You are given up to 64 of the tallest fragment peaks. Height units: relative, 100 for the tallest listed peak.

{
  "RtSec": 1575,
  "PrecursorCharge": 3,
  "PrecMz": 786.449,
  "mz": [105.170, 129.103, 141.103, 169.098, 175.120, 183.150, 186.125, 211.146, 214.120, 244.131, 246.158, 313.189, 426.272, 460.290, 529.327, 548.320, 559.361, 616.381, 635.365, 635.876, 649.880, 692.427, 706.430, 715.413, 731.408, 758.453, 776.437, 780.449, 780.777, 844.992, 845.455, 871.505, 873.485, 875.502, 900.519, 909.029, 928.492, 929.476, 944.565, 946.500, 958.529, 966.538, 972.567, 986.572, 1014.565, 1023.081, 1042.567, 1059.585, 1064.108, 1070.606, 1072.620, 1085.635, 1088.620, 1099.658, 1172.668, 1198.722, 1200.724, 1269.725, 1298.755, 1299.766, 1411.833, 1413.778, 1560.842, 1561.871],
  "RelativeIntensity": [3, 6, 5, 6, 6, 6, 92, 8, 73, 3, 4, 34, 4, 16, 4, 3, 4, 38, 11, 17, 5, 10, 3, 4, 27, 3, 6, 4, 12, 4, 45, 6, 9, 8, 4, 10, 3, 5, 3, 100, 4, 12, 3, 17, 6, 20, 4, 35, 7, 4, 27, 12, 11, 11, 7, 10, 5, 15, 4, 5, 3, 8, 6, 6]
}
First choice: NVVLDKKFGSPLITNDGVTIAR
Confidence in the match: 99%
Taxon: Acididesulfobacillus acetoxydans; Precursor neutral mass: 2356.325 Da
Peak labels: 175.120 = y1, 246.158 = y2, 460.290 = y4, 559.361 = y5, 616.381 = y6, 731.408 = y7, 845.455 = y8, 946.500 = y9, 1059.585 = y10, 1172.668 = y11, 1269.725 = y12, 635.365 = y12 2+, 1413.778 = y14, 1560.842 = y15, 909.029 = y17 2+, 966.538 = y18 2+, 1023.081 = y19 2+, 1072.620 = y20 2+, 715.413 = y20 3+, 214.120 = b2, 313.189 = b3, 426.272 = b4, 944.565 = b8, 1088.620 = b10, 1298.755 = b12, 649.880 = b12 2+, 1411.833 = b13, 706.430 = b13 2+, 928.492 = y9-H2O, 929.476 = y9-NH3, 1042.567 = y10-NH3, 1014.565 = y19-NH3 2+, 1064.108 = y20-NH3 2+, 1070.606 = b10-H2O, 186.125 = a2, 780.449 = precursor-H2O 3+, 780.777 = precursor-NH3 3+, 183.150 = internal PL-CO, 211.146 = internal PL, 244.131 = internal DK, 1299.766 = b12 isotope

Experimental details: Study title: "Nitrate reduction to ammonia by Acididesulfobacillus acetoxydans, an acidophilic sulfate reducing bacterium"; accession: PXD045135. Species of origin: Acididesulfobacillus acetoxydans. Sample conditions: strain: DSM 29876; material: cells; medium: anoxic basal medium with glycerol and yeast extract; time: mid-exponential phase; treatment: sulfate as electron acceptor (20 mM sulfate). The protein sample was treated with trypsin for digestion. Fragmentation by HCD; spectra measured on Orbitrap Exploris 480.